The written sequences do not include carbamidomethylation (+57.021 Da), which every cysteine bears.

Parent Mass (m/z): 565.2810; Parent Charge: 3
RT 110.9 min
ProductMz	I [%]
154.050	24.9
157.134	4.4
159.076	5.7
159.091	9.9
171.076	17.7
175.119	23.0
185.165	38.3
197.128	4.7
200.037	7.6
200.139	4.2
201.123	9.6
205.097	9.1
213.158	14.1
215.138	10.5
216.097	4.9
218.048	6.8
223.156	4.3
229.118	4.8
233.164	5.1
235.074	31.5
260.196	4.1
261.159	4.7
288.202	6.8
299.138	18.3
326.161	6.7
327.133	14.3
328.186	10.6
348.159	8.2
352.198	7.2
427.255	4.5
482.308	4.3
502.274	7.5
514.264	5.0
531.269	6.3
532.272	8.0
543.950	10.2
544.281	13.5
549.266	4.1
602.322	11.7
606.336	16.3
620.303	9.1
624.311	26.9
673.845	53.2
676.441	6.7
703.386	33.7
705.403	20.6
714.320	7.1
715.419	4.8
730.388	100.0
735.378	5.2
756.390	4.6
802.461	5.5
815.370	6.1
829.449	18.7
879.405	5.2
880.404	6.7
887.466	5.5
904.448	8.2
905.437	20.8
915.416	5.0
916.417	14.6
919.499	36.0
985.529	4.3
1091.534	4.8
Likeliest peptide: SM(ox)IVWRPFEEVER, probability 0.99
Elemental formula: C76H116N20O22S | Theoretical neutral mass: 1692.8294 Da | Organism: Aquifex aeolicus | Precursor neutral mass: 1692.821 Da
Labelled peaks: y11++ = 730.388 | y10++ = 673.845 | b2 = 235.074 | y9++ = 624.311 | y1 = 175.119 | y7 = 905.437 | b2-CH4SO = 171.076 | parent-CH4SO+++ M+1 = 544.281 | parent-CH4SO+++ = 543.950 | immonium W = 159.091 | b3 = 348.159 | y4 = 532.272 | y8++ = 531.269 | y4-H2O = 514.264

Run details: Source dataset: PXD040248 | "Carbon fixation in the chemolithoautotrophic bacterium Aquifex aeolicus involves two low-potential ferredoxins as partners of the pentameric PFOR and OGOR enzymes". In terms of species, the sample is from Aquifex aeolicus. Proteins were cut into peptides with trypsin. Run on Q Exactive, fragmented with HCD.